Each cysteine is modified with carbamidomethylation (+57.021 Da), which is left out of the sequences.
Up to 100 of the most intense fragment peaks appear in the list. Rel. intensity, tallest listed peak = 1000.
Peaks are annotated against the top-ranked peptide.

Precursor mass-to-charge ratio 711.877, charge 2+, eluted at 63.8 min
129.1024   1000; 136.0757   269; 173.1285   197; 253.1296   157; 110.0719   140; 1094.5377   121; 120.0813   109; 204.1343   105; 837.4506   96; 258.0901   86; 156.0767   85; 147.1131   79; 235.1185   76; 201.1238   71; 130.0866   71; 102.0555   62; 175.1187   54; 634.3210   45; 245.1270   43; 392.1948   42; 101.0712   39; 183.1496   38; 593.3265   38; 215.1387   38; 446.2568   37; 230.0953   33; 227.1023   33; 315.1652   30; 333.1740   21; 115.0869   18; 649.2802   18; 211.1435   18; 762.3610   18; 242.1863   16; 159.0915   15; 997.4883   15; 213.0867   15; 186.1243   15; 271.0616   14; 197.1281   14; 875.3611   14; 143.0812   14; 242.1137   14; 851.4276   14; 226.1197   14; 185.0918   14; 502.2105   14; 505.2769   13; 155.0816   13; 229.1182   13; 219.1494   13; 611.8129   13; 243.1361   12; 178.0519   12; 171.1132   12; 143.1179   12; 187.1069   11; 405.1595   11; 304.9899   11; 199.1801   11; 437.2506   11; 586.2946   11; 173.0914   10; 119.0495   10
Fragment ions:
mz,ion
147.1131,y1
204.1343,y2
333.1740,y3
446.2568,y4
593.3265,y5
837.4506,y7
997.4883,y8
1094.5377,y9
611.8129,y10(2+)
201.1238,b2
586.2946,b5
129.1024,y1-18
130.0866,y1-17
186.1243,y2-18
187.1069,y2-17
315.1652,y3-18
173.1285,a2
392.1948,int(PFF)
405.1595,int(CPF)
502.2105,int(PCPF)
634.3210,int(PFFLE)
649.2802,int(PCPFF)
762.3610,int(PCPFFL)
102.0555,imm E
120.0813,imm F
Best candidate: SLKPCPFFLEGK - 0.99
PTMs: only the fixed ones
Formula: C67H103N15O17S
Matched intensity: 61%
Bonds covered: 9 of 11
Measured neutral mass: 1421.739 Da
Order not fixed by the main ion series: S1-L2, P6-F7

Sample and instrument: Sample organism: Homo sapiens. The sample: material: colon tissue; method: LC-MS/MS, Q Exactive HF. Digestion was done with trypsin. The peptide ions were fragmented by HCD.